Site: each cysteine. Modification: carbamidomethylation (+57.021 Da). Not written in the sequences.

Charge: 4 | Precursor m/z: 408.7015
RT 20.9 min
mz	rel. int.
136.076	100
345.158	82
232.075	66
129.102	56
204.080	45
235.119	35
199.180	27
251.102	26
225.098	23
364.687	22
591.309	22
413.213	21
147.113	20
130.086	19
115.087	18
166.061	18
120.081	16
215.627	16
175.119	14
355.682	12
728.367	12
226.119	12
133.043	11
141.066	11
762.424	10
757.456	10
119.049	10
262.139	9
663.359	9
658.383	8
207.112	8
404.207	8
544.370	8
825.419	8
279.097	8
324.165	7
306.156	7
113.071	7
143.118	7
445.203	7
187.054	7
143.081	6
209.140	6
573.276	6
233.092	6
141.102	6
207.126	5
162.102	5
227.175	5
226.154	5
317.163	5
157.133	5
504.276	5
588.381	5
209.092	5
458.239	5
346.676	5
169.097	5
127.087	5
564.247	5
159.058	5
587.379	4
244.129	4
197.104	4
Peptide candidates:
- CALIDYAPHSNKDK, probability 99%
Molecular formula: C70H110N20O23S
Calculated monoisotopic mass: 1630.7773 Da
Precursor error: -0.3 ppm
Intensity explained: 72%
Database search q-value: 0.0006
Residues the ladder does not order: C1-A2, D5-A7, N11-K12
Peak identities:
147.113,y1
262.139,y2
504.276,y4
591.309,y5
728.367,y6
364.687,y6++
825.419,y7
413.213,y7++
232.075,b2
345.158,b3
458.239,b4
129.102,y1-H2O
130.086,y1-NH3
244.129,y2-H2O
355.682,y6-H2O++
404.207,y7-H2O++
133.043,a1
204.080,a2
317.163,a3
141.102,int(AP-CO)
169.097,int(AP)
197.104,int(HS-CO)
199.180,int(LI-CO)
207.126,int(PH-CO)
225.098,int(HS)
227.175,int(LI)
235.119,int(PH)
251.102,int(DY-CO)
279.097,int(DY)
306.156,int(APH)
445.203,int(SNKD)
136.076,imm. Y

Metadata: The protein sample was treated with trypsin for digestion. How were the ions fragmented? By HCD.